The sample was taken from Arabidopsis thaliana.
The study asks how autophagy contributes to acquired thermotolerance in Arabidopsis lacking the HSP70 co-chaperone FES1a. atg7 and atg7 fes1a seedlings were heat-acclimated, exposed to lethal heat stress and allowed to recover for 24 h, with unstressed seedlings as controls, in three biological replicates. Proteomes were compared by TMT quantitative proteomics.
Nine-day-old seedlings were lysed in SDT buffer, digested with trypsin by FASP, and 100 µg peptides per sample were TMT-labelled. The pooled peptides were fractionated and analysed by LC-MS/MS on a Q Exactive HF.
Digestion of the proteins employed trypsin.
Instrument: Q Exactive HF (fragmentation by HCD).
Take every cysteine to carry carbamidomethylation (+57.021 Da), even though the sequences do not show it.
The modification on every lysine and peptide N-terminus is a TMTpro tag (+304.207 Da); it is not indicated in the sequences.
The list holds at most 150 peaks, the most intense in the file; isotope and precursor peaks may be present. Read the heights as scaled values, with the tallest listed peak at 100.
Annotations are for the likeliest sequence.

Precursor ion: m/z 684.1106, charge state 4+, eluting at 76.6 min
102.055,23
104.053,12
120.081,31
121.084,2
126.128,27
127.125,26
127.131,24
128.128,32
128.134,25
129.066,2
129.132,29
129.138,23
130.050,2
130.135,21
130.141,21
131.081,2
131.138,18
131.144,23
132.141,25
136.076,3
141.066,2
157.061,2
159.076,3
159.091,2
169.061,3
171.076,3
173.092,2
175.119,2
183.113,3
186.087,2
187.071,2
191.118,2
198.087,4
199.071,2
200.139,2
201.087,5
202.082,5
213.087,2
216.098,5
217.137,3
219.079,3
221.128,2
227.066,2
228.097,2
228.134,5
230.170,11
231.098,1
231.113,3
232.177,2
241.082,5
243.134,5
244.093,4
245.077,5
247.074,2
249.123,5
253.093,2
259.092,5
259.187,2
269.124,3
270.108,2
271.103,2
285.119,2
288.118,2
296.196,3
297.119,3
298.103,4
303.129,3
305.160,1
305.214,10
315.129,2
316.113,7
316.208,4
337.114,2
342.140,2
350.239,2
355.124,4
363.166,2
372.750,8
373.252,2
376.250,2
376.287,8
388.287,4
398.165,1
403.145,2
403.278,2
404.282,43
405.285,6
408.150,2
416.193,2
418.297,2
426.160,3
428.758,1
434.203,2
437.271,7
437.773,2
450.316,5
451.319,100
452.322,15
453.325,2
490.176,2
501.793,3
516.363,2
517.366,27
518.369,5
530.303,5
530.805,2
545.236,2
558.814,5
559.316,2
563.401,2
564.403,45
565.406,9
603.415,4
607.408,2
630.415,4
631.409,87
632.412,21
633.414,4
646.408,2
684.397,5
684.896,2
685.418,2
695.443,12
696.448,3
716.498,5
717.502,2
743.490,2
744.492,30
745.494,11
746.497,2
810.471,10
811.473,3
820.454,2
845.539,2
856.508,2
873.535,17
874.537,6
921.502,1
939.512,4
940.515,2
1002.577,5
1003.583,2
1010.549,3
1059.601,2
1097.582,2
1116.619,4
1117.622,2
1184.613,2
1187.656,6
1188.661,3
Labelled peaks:
| m/z | ion |
|---|---|
| 451.319 | y1+ |
| 564.403 | y2+ |
| 695.443 | y3+ |
| 810.471 | y4+ |
| 939.512 | y5+ |
| 1010.549 | y6+ |
| 1097.582 | y7+ |
| 1184.613 | y8+ |
| 404.282 | b1+ |
| 517.366 | b2+ |
| 631.409 | b3+ |
| 744.492 | b4+ |
| 873.535 | b5+ |
| 1002.577 | b6+ |
| 1059.601 | b7+ |
| 1116.619 | b8+ |
| 1187.656 | b9+ |
| 921.502 | y5-H2O+ |
| 856.508 | b5-NH3+ |
| 376.287 | a1+ |
| 603.415 | a3+ |
| 716.498 | a4+ |
| 845.539 | a5+ |
| 129.066 | internal GA |
| 131.081 | internal SA-CO |
| 141.066 | internal SA-H2O |
| 159.076 | internal SA |
| 169.061 | internal EG-H2O |
| 173.092 | internal AE-CO |
| 186.087 | internal GGA |
| 187.071 | internal EG |
| 198.087 | internal TN-H2O |
| 200.139 | internal LN-CO |
| 201.087 | internal AE |
| 202.082 | internal NS |
| 216.098 | internal TN |
| 219.079 | internal DM-CO |
| 221.128 | internal FT-CO |
| 227.066 | internal ED-H2O |
| 228.134 | internal LN |
| 231.098 | internal EE-CO |
| 231.113 | internal FT-H2O |
| 241.082 | internal EE-H2O |
| 243.134 | internal LE |
| 244.093 | internal EGG |
| 245.077 | internal ED |
| 247.074 | internal DM |
| 249.123 | internal FT |
| 259.092 | internal EE |
| 270.108 | internal SAE-H2O |
| 285.119 | internal TNS-H2O |
| 288.118 | internal SAE |
| 298.103 | internal EEG-H2O |
| 303.129 | internal TNS |
| 315.129 | internal EGGA |
| 316.113 | internal EEG |
| 363.166 | internal FTN |
| 403.145 | internal SAED |
| 434.203 | internal AFTN |
| 102.055 | immonium E |
| 104.053 | immonium M |
| 120.081 | immonium F |
| 305.214 | tag ion |
| 126.128 | reporter |
| 127.125 | reporter |
| 127.131 | reporter |
| 128.128 | reporter |
| 128.134 | reporter |
| 129.132 | reporter |
| 129.138 | reporter |
| 130.135 | reporter |
| 130.141 | reporter |
| 131.138 | reporter |
| 131.144 | reporter |
| 132.141 | reporter |
| 121.084 | immonium F 13C |
| 405.285 | b1+ 13C |
| 452.322 | y1+ 13C |
| 453.325 | y1+ 13C2 |
| 518.369 | b2+ 13C |
| 565.406 | y2+ 13C |
| 632.412 | b3+ 13C |
| 633.414 | b3+ 13C2 |
| 696.448 | y3+ 13C |
| 717.502 | a4+ 13C |
| 745.494 | b4+ 13C |
| 746.497 | b4+ 13C2 |
| 811.473 | y4+ 13C |
| 874.537 | b5+ 13C |
| 940.515 | y5+ 13C |
| 1003.583 | b6+ 13C |
| 1117.622 | b8+ 13C |
| 1188.661 | b9+ 13C |
Leading candidate: VLNLEEGGAFTNSSAEDMLK
Confidence: near certain
Mods: only the fixed ones; Chemical formula: C106[13C]14H195N25[15N]4O40S; Precursor mass error: -2.0 ppm; Bonds covered: 17 of 19; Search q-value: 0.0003; Protein's organism: Arabidopsis thaliana; Precursor neutral mass: 2732.413 Da